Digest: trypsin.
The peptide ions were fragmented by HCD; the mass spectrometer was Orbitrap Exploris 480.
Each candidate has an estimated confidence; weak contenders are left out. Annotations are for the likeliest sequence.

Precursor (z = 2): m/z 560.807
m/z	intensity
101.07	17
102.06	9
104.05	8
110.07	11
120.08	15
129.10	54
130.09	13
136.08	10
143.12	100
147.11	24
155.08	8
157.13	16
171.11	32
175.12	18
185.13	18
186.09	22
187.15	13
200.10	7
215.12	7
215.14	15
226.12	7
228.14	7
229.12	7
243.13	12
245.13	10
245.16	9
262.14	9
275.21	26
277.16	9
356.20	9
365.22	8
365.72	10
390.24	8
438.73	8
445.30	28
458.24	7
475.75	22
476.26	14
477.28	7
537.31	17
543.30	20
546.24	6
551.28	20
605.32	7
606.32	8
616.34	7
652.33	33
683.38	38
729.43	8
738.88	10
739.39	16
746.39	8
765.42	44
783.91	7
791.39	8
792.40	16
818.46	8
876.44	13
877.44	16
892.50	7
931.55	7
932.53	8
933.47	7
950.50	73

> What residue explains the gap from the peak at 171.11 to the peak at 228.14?
The distance between the peaks is 57.03, which fits the residue mass of glycine (G), 57.02.

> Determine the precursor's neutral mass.
Multiplying (m/z − 1.00728) by 2 gives a neutral mass of 1119.599 Da.

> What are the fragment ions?
y1 +K: 147.11
y2 +K: 275.21
y3 +D: 390.24
y4 +F: 537.31
y5 +D: 652.33
y6 +I: 765.42
y8 +GQ: 950.50
y8++: 475.75
b2 +GI: 171.11
b3 +G: 228.14
b4 +Q: 356.20
y1-H2O: 129.10
y1-NH3: 130.09
y7-NH3: 876.44
y7-NH3++: 438.73
y8-NH3: 933.47
a2: 143.12
internal-GQ: 186.09
internal-ID: 229.12
imm(Q): 101.07
imm(F): 120.08

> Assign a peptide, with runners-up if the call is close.
GIGQIDFDKK
Match confidence: 0.99
Other possibilities: none in contention